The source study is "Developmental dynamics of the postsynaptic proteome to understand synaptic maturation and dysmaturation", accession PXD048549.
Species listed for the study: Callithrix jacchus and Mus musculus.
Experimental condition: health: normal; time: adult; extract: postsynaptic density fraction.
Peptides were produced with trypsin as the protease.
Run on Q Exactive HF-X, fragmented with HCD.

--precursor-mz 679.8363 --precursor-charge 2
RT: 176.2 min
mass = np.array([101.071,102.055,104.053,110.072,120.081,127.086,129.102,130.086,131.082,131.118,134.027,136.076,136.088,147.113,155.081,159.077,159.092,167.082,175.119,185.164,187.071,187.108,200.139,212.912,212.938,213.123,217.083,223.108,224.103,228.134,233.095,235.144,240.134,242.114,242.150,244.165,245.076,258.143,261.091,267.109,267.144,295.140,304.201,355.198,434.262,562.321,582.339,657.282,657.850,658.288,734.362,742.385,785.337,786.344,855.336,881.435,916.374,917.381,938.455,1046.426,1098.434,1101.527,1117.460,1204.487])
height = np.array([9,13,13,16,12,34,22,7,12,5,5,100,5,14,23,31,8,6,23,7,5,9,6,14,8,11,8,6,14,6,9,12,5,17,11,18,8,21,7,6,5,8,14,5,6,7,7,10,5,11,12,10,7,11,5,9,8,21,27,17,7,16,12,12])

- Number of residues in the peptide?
  Number of residues: 13.

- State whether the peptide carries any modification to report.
  No.

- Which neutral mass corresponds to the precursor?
  1357.658 Da, i.e. (m/z − 1.00728) × 2.

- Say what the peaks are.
  147.11 (y1); 434.26 (y4); 562.32 (y5); 734.36 (y7); 881.44 (y8); 938.46 (y9); 1101.53 (y10); 159.08 (b2); 258.14 (b3); 129.10 (y1-H2O); 130.09 (y1-NH3); 240.13 (b3-H2O); 131.08 (a2); 101.07 (Imm-Q); 120.08 (Imm-F); 136.08 (Imm-Y)

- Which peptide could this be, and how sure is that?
  SAVYGFGDQSSLK
Certainty: near certain, 99%

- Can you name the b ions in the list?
  b2 and b3.

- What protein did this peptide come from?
  Saccharopine dehydrogenase-like oxidoreductase (SCCPDH, A0A8I3WBX1, Callithrix jacchus), residues 228 to 240.

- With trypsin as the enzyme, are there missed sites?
  It has none.